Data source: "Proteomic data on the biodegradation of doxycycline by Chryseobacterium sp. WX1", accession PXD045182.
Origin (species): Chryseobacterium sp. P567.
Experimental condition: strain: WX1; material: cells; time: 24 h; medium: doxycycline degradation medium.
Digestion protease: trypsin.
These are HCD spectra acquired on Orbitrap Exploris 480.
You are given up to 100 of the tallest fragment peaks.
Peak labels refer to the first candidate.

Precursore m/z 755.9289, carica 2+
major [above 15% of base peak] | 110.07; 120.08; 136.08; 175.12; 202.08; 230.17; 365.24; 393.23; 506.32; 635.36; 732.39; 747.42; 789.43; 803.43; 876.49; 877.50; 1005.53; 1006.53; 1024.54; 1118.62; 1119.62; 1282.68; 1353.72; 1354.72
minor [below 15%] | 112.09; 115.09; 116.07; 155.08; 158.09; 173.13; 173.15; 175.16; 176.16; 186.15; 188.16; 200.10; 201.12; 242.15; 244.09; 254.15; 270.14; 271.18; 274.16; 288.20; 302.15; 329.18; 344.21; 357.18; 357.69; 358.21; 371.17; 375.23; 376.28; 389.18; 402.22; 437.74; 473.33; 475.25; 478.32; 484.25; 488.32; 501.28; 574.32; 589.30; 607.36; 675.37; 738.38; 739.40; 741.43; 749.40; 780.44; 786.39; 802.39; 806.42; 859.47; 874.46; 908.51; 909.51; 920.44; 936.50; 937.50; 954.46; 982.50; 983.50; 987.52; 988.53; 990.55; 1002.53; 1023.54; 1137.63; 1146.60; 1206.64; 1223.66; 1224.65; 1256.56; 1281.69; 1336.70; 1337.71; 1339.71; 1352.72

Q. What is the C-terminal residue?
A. Arginine, i.e. R.

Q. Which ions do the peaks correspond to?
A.
112.09	immonium R-NH3
120.08	immonium F
136.08	immonium Y
158.09	y1-NH3
175.12	y1
230.17	cleaved tag
271.18	y2-NH3
288.20	y2
302.15	int(PGF)
358.21	y3-NH3
365.24	a1
375.23	y3
389.18	int(PGFS)
393.23	b1
478.32	a2
488.32	y4
506.32	b2
589.30	int(PGFSLS)
607.36	a3
635.36	b3
789.43	b5
859.47	y8-NH3
876.49	y8
908.51	a6
909.51	a6 13C
936.50	b6
987.52	y9-H2O
1005.53	y9
1023.54	b7
1118.62	y10
1223.66	b9

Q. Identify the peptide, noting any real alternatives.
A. (tmt)-YLEPGFSLSLR
Posterior probability: 99%
Runners-up: none

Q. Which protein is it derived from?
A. Cupin (AOB46_14645, A0A0N1KRU2, Chryseobacterium indologenes), residues 224 to 234; the same sequence is also encoded elsewhere (other genes: 2).

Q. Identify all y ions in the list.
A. y1, y2, y3, y4, y8, y9 and y10.